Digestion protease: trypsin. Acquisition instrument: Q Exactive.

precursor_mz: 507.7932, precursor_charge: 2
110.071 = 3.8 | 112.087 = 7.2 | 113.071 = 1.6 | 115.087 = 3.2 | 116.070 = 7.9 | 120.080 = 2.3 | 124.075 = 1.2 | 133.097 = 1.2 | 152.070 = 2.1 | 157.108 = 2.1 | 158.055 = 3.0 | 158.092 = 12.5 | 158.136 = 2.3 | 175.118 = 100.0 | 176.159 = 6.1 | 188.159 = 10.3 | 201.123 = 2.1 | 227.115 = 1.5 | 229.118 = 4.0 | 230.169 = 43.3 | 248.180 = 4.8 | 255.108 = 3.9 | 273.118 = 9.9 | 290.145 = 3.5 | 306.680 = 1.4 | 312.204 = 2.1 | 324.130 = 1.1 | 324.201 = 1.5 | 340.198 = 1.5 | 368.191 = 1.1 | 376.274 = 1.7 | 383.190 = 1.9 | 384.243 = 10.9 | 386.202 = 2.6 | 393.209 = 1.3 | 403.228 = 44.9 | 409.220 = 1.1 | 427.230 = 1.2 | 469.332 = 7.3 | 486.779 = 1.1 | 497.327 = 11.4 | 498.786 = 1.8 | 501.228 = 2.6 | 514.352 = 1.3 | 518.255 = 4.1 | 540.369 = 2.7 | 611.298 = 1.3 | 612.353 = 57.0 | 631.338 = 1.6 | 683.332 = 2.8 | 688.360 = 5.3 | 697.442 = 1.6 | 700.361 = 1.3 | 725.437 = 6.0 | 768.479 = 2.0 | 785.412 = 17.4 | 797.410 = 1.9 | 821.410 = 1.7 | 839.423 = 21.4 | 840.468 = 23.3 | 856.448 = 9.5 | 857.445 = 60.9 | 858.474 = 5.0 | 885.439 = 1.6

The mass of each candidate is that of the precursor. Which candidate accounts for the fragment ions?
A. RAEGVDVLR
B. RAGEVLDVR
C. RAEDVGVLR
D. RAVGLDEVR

Option D, RAVGLDEVR. Looking at matched b and y ions, we get 3 for A, 3 for B, 3 for C and 11 for D.

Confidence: 90%
Peaks accounted for: {"175.118": "y1", "612.353": "b6", "403.228": "y3", "840.468": "b8", "158.092": "y1-NH3", "497.327": "b5", "384.243": "b4", "112.087": "imm R-NH3", "688.360": "y6", "858.474": "y8", "518.255": "y4", "229.118": "int LD", "386.202": "y3-NH3", "501.228": "y4-NH3", "157.108": "y1-H2O", "201.123": "int LD-CO", "498.786": "parent-H2O²⁺", "631.338": "y5", "306.680": "b6²⁺"}